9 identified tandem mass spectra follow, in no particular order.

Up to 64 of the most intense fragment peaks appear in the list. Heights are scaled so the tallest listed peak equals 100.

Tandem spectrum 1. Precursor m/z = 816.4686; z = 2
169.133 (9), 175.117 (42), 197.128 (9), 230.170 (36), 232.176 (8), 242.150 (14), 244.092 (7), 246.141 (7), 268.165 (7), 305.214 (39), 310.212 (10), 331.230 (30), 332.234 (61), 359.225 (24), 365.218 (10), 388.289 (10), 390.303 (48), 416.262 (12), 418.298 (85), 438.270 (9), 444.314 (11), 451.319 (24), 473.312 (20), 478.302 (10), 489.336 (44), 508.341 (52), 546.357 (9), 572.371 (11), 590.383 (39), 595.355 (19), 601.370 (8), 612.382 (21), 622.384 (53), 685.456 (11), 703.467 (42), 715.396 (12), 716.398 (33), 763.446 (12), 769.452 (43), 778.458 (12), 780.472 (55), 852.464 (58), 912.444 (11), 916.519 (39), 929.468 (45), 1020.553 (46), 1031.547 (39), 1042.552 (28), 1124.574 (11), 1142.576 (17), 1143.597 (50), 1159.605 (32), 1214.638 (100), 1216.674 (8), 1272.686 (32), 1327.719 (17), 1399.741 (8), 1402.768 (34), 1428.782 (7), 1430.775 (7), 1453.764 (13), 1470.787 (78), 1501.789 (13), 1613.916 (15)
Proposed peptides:
  [+304.2071]-LATLC[+45.9877]PAPVLQR (confidence 90%)
Fragment ions: 175.117 [y1 +R] | 416.262 [y3 +LQ] | 612.382 [y5 +PV] | 780.472 [y7 +PA] | 929.468 [y8 +C[+45.9877]] | 1042.552 [y9 +L] | 1143.597 [y10 +T] | 1214.638 [y11 +A] | 418.298 [b1 +[+304.2071]-L] | 489.336 [b2 +A] | 590.383 [b3 +T] | 703.467 [b4 +L] | 852.464 [b5 +C[+45.9877]] | 1020.553 [b7 +PA] | 1216.674 [b9 +PV] | 595.355 [y5-NH3] | 763.446 [y7-NH3] | 912.444 [y8-NH3] | 572.371 [b3-H2O] | 685.456 [b4-H2O] | 390.303 [a1] | 169.133 [int(PV-CO)] | 197.128 [int(PV)] | 242.150 [int(LQ)] | 268.165 [int(APV)] | 310.212 [int(PVL)] | 365.218 [int(PAPV)] | 438.270 [int(PVLQ)] | 478.302 [int(PAPVL)] | 305.214 [whole tag]

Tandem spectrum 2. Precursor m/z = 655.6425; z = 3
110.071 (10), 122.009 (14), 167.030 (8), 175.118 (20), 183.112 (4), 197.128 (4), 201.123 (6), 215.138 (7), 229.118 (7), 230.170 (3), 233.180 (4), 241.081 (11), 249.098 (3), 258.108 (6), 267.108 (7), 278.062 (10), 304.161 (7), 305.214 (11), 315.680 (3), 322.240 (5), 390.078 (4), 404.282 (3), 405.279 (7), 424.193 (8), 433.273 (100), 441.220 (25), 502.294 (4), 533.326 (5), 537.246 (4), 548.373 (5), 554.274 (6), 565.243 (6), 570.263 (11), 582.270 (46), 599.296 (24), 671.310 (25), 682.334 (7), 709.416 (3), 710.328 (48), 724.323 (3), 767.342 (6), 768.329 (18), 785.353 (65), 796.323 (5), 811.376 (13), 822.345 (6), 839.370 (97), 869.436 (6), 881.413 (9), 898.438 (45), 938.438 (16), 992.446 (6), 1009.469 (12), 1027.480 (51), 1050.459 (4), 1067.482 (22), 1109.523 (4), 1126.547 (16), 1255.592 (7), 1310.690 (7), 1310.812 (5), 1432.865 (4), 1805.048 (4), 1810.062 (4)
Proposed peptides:
  [+304.2071]-QC[+45.9877]QEVEINTEHER (confidence 90%)
Fragment ions: 175.118 [y1 +R] | 304.161 [y2 +E] | 441.220 [y3 +H] | 570.263 [y4 +E] | 671.310 [y5 +T] | 785.353 [y6 +N] | 898.438 [y7 +I] | 1027.480 [y8 +E] | 1126.547 [y9 +V] | 1255.592 [y10 +E] | 433.273 [b1 +[+304.2071]-Q] | 582.270 [b2 +C[+45.9877]] | 710.328 [b3 +Q] | 839.370 [b4 +E] | 938.438 [b5 +V] | 1067.482 [b6 +E] | 424.193 [y3-NH3] | 767.342 [y6-H2O] | 768.329 [y6-NH3] | 881.413 [y7-NH3] | 1009.469 [y8-H2O] | 1109.523 [y9-NH3] | 565.243 [b2-NH3] | 822.345 [b4-NH3] | 1050.459 [b6-NH3] | 405.279 [a1] | 554.274 [a2] | 682.334 [a3] | 811.376 [a4] | 201.123 [int(EV-CO)] | 229.118 [int(EV)] | 249.098 [int(EH-H2O)] | 258.108 [int(QE)] | 267.108 [int(EH)] | 278.062 [int(C[+45.9877]Q)] | 110.071 [Imm-H] | 305.214 [whole tag]

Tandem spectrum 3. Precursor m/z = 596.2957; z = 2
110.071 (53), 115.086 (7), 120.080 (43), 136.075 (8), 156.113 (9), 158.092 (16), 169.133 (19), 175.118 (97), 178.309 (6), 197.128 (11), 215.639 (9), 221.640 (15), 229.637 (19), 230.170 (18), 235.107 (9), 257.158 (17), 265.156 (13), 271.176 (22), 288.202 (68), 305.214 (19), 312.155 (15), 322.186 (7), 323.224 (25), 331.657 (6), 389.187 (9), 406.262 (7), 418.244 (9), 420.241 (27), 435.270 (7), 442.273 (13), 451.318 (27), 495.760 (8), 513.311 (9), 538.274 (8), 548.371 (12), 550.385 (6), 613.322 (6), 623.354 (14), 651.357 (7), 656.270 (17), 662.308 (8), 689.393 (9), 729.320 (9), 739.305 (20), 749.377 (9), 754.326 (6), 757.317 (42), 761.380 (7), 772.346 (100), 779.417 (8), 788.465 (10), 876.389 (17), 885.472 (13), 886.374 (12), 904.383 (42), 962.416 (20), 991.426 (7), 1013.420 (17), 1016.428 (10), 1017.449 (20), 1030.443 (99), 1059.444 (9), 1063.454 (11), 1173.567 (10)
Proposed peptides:
  [+304.2071]-DC[+45.9877]STFLR (confidence 90%)
Fragment ions: 175.118 [y1 +R] | 288.202 [y2 +L] | 435.270 [y3 +F] | 623.354 [y5 +ST] | 772.346 [y6 +C[+45.9877]] | 420.241 [b1 +[+304.2071]-D] | 656.270 [b3 +C[+45.9877]S] | 757.317 [b4 +T] | 904.383 [b5 +F] | 158.092 [y1-NH3] | 271.176 [y2-NH3] | 418.244 [y3-NH3] | 739.305 [b4-H2O] | 886.374 [b5-H2O] | 729.320 [a4] | 876.389 [a5] | 120.080 [Imm-F] | 305.214 [whole tag]

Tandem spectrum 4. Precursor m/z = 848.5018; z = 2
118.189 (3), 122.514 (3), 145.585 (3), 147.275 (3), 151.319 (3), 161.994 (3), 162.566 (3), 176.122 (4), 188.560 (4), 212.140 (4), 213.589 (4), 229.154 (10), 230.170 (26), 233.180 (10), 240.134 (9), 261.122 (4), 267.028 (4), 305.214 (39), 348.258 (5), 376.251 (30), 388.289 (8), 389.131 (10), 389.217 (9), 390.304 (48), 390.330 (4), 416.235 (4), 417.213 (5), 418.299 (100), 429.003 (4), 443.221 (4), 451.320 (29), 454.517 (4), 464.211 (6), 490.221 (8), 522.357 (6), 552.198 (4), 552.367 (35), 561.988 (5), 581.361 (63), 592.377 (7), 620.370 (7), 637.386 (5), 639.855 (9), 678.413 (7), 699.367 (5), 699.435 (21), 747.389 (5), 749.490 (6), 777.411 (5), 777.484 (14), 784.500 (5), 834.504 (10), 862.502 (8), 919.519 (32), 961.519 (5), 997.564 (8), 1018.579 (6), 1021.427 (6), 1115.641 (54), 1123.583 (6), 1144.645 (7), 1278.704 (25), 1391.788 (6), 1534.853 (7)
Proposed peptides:
  [TMTpro]-IYPVGYFTK[TMTpro] (confidence 99%)
Formula: C71[13C]14H128N12[15N]4O19 | Mass error: -0.1 ppm | Matched intensity: 66%
Fragment ions: 451.320 [y1 +K[TMTpro]] | 552.367 [y2 +T] | 699.435 [y3 +F] | 862.502 [y4 +Y] | 919.519 [y5 +G] | 1018.579 [y6 +V] | 1115.641 [y7 +P] | 1278.704 [y8 +Y] | 639.855 [y8²⁺] | 418.299 [b1 +[TMTpro]-I] | 581.361 [b2 +Y] | 678.413 [b3 +P] | 777.484 [b4 +V] | 834.504 [b5 +G] | 997.564 [b6 +Y] | 1144.645 [b7 +F] | 390.304 [a1] | 749.490 [a4] | 261.122 [int(YP)] | 417.213 [int(YPVG)] | 305.214 [whole tag]

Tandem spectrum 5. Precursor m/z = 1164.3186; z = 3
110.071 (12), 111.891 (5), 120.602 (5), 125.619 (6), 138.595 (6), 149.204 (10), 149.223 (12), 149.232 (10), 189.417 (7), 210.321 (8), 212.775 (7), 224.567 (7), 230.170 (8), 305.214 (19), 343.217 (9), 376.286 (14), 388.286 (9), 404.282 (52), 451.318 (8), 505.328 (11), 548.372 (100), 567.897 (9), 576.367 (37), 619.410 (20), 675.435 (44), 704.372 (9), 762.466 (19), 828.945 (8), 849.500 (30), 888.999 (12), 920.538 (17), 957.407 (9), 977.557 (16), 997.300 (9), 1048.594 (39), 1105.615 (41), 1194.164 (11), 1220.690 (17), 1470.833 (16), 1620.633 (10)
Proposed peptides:
  [TMTpro]-VTAVSSAGAGPPAVLDQPVHIQEITEAPK[TMTpro] (confidence 90%)
Formula: C143[13C]14H258N36[15N]4O48 | Mass error: +0.3 ppm | Matched intensity: 72%
Fragment ions: 451.318 [y1 +K[TMTpro]] | 548.372 [y2 +P] | 619.410 [y3 +A] | 404.282 [b1 +[TMTpro]-V] | 505.328 [b2 +T] | 576.367 [b3 +A] | 675.435 [b4 +V] | 762.466 [b5 +S] | 849.500 [b6 +S] | 920.538 [b7 +A] | 977.557 [b8 +G] | 1048.594 [b9 +A] | 1105.615 [b10 +G] | 888.999 [y13-NH3²⁺] | 376.286 [a1] | 704.372 [int(PVHIQE)] | 110.071 [Imm-H] | 305.214 [whole tag]

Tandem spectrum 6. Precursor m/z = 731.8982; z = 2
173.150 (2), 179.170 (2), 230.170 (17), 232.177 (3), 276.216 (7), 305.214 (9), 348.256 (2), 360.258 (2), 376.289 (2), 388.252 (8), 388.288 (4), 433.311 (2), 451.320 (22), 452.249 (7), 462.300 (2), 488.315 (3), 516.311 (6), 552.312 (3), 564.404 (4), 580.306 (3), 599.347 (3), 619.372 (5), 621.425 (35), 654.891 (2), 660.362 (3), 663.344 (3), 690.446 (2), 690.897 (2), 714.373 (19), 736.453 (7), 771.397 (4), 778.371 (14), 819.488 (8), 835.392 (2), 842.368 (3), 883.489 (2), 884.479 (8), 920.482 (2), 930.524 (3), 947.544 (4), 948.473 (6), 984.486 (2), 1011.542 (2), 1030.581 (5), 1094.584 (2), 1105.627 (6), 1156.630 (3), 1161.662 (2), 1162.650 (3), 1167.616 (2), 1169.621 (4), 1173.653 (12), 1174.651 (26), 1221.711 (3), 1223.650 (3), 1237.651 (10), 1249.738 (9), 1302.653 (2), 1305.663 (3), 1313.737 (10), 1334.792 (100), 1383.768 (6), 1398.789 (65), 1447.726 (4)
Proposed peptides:
  [TMTpro]-M[Oxidation]QM[Oxidation]DGLK[TMTpro] (confidence 99%)
Formula: C49[13C]14H109N11[15N]4O19S2 | Mass error: +0.1 ppm | Matched intensity: 27%
Fragment ions: 451.320 [y1 +K[TMTpro]] | 564.404 [y2 +L] | 621.425 [y3 +G] | 736.453 [y4 +D] | 883.489 [y5 +M[Oxidation]] | 1011.542 [y6 +Q] | 452.249 [b1 +[TMTpro]-M[Oxidation]] | 580.306 [b2 +Q] | 842.368 [b4 +M[Oxidation]D] | 433.311 [y1-H2O] | 819.488 [y5-CH4SO] | 947.544 [y6-CH4SO] | 516.311 [b2-CH4SO] | 663.344 [b3-CH4SO] | 778.371 [b4-CH4SO] | 835.392 [b5-CH4SO] | 948.473 [b6-CH4SO] | 552.312 [a2] | 305.214 [whole tag]

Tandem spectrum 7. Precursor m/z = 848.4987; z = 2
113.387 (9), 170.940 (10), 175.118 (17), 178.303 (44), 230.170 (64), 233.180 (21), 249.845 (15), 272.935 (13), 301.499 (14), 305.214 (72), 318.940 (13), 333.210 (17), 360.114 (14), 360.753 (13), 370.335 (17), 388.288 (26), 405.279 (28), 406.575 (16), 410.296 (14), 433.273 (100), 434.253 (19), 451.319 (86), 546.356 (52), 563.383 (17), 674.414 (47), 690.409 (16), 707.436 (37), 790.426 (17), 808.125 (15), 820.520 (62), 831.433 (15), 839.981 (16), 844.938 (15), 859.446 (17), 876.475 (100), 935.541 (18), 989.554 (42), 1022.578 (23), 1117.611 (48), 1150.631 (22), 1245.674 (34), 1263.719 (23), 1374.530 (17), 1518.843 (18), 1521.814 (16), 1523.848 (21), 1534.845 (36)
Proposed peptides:
  [TMTpro]-QLQSDLQQK[TMTpro] (confidence 99%)
Formula: C61[13C]14H128N16[15N]4O23 | Mass error: +1.0 ppm | Matched intensity: 61%
Fragment ions: 451.319 [y1 +K[TMTpro]] | 707.436 [y3 +QQ] | 820.520 [y4 +L] | 935.541 [y5 +D] | 1022.578 [y6 +S] | 1150.631 [y7 +Q] | 1263.719 [y8 +L] | 433.273 [b1 +[TMTpro]-Q] | 546.356 [b2 +L] | 674.414 [b3 +Q] | 876.475 [b5 +SD] | 989.554 [b6 +L] | 1117.611 [b7 +Q] | 1245.674 [b8 +Q] | 690.409 [y3-NH3] | 859.446 [b5-NH3] | 405.279 [a1] | 839.981 [parent-NH3²⁺] | 305.214 [whole tag]

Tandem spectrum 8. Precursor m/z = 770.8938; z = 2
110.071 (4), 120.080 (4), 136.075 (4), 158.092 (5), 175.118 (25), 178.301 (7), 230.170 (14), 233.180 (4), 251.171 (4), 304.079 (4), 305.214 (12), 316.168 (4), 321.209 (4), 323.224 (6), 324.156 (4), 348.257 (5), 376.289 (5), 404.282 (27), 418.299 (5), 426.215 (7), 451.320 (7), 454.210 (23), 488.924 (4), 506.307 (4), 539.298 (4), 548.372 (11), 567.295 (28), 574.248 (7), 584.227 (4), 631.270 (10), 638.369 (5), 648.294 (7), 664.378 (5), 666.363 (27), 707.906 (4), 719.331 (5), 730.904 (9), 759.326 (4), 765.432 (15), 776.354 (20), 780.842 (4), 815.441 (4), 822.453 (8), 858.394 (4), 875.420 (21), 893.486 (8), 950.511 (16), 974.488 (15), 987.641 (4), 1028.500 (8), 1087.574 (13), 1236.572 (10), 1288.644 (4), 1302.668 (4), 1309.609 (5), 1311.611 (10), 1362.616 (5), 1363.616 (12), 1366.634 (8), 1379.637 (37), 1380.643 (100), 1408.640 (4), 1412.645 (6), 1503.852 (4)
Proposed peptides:
  [+304.2071]-C[+45.9877]LVVGAGPC[+45.9877]GLR (confidence 90%)
Fragment ions: 175.118 [y1 +R] | 648.294 [y6] | 719.331 [y7 +A] | 776.354 [y8 +G] | 875.420 [y9 +V] | 974.488 [y10 +V] | 1087.574 [y11 +L] | 454.210 [b1 +[+304.2071]-C[+45.9877]] | 567.295 [b2 +L] | 666.363 [b3 +V] | 765.432 [b4 +V] | 822.453 [b5 +G] | 893.486 [b6 +A] | 950.511 [b7 +G] | 158.092 [y1-NH3] | 574.248 [y5-NH3] | 631.270 [y6-NH3] | 759.326 [y8-NH3] | 858.394 [y9-NH3] | 426.215 [a1] | 539.298 [a2] | 638.369 [a3] | 304.079 [int(GPC[+45.9877])] | 305.214 [whole tag]

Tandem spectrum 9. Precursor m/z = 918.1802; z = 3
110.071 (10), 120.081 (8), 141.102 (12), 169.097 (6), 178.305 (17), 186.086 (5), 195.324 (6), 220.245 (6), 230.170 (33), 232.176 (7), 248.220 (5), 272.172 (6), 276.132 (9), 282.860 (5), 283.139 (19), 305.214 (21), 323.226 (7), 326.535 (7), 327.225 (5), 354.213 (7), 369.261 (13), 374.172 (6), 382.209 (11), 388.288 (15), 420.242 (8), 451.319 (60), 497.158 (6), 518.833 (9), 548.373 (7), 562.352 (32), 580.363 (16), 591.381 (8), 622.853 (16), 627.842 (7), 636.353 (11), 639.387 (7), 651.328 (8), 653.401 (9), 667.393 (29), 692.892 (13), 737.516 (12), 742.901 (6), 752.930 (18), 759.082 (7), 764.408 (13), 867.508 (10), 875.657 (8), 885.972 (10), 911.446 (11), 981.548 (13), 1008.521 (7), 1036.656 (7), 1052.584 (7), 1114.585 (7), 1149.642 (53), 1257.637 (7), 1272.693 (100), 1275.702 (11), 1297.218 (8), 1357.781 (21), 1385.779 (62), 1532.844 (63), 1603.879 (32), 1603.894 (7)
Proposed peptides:
  [+304.2071]-K[+304.2071]LGESC[+45.9877]IFAPANVTSEK[+304.2071] (confidence 90%)
Fragment ions: 451.319 [y1 +K[+304.2071]] | 580.363 [y2 +E] | 667.393 [y3 +S] | 867.508 [y5 +VT] | 981.548 [y6 +N] | 1052.584 [y7 +A] | 1149.642 [y8 +P] | 737.516 [b1 +[+304.2071]-K[+304.2071]] | 369.261 [b1²⁺] | 1036.656 [b4 +LGE] | 518.833 [b4²⁺] | 562.352 [b5²⁺ +S] | 1272.693 [b6 +C[+45.9877]] | 1385.779 [b7 +I] | 1532.844 [b8 +F] | 1603.879 [b9 +A] | 627.842 [b6-H2O²⁺] | 1357.781 [a7] | 141.102 [int(AP-CO)] | 169.097 [int(AP)] | 186.086 [int(AN)] | 283.139 [int(PAN)] | 382.209 [int(PANV)] | 120.081 [Imm-F] | 305.214 [whole tag]

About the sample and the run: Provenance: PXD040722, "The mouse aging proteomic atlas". Sample species: Mus musculus. Protease used: trypsin. Data were collected on Orbitrap Fusion Lumos.